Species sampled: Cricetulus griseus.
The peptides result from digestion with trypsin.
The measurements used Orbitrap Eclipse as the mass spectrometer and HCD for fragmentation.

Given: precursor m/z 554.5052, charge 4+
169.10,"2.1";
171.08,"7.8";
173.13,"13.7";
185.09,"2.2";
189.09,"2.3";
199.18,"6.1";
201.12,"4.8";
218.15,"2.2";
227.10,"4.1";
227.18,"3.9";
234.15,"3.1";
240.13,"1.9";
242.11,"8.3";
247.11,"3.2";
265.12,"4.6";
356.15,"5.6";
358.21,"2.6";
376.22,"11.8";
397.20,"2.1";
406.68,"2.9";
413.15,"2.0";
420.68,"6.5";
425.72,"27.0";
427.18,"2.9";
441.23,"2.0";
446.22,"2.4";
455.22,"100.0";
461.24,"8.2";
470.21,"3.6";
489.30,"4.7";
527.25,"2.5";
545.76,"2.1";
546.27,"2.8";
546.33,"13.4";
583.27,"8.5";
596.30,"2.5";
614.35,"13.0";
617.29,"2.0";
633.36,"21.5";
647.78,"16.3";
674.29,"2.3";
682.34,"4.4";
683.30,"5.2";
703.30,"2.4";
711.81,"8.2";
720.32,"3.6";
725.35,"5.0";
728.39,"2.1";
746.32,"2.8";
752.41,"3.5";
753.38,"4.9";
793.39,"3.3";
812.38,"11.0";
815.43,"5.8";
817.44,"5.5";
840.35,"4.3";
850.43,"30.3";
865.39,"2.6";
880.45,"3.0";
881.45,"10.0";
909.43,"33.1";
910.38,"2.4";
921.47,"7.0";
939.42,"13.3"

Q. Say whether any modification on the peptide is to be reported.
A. Yes. Reportable: carbamidomethylation on C14.

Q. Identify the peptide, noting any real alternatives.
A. DSEKENHVPEEAGC[+57.0215]SGLGTAK [very strong, 99%]

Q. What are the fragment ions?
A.
- 218.15: y2
- 376.22: y4
- 489.30: y5
- 546.33: y6
- 633.36: y7
- 793.39: y8
- 397.20: y8++
- 840.35: b7
- 420.68: b7++
- 939.42: b8
- 470.21: b8++
- 583.27: b10++
- 647.78: b11++
- 683.30: b12++
- 711.81: b13++
- 201.12: y2-NH3
- 358.21: y4-H2O
- 674.29: b12-H2O++
- 356.15: internal PEE
- 427.18: internal PEEA

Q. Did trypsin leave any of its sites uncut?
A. 1 in total, after K4.

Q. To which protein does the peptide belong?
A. PCNA-associated factor (Pclaf, G3IFS3), residues 75 to 95.